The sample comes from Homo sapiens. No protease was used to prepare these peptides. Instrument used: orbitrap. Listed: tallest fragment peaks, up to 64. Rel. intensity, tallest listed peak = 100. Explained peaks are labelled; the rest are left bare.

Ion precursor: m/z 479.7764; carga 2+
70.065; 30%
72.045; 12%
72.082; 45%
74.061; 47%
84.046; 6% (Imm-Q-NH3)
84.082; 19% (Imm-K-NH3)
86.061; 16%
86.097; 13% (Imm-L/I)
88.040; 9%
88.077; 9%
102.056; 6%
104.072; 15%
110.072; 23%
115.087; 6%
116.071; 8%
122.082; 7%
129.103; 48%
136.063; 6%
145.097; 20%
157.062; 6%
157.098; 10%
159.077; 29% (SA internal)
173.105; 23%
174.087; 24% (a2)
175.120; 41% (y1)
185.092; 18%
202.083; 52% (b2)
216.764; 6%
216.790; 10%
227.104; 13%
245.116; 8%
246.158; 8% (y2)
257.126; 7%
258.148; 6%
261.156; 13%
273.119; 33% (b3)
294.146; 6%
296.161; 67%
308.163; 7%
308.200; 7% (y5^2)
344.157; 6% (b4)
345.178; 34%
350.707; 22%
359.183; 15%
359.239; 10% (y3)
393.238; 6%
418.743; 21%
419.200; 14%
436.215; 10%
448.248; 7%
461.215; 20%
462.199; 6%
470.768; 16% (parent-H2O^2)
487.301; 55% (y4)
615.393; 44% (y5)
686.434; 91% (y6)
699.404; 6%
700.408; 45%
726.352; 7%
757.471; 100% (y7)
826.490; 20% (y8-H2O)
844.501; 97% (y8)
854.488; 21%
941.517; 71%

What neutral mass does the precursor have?
Mass (neutral) 957.538 Da, computed as (m/z − 1.00728) × 2.

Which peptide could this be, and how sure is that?
NSAAKQLAR (very strong, 99%)

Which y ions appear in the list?
y1, y2, y3, y4, y5, y6, y7 and y8.

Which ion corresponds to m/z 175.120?
For m/z 175.120, the assignment is y1: the last residue (R), charge 1+.

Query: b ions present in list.
b2, b3 and b4.

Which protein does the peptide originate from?
CTTNBP2 N-terminal-like protein (CTTNBP2NL, Q9P2B4), residues 494 to 502.